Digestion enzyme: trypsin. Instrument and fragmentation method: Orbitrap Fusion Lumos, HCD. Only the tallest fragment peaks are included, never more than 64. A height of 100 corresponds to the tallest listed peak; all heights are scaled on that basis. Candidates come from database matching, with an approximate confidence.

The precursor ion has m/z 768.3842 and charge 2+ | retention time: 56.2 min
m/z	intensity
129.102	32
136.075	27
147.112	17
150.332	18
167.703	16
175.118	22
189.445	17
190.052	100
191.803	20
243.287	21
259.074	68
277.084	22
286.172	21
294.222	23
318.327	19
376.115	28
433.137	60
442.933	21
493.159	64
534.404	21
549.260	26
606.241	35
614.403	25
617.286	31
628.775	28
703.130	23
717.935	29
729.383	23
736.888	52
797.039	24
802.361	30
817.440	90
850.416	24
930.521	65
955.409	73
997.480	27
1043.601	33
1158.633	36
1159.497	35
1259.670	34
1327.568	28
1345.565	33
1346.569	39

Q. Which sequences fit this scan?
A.
1. (+42.01)-SM(+15.99)TDLLNAEDIKK	99%

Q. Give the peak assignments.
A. 129.10 -> y1-H2O | 147.11 -> y1 | 259.07 -> b2-H2O | 277.08 -> b2 | 493.16 -> b4 | 606.24 -> b5 | 817.44 -> y7 | 930.52 -> y8 | 1043.60 -> y9 | 1158.63 -> y10 | 1259.67 -> y11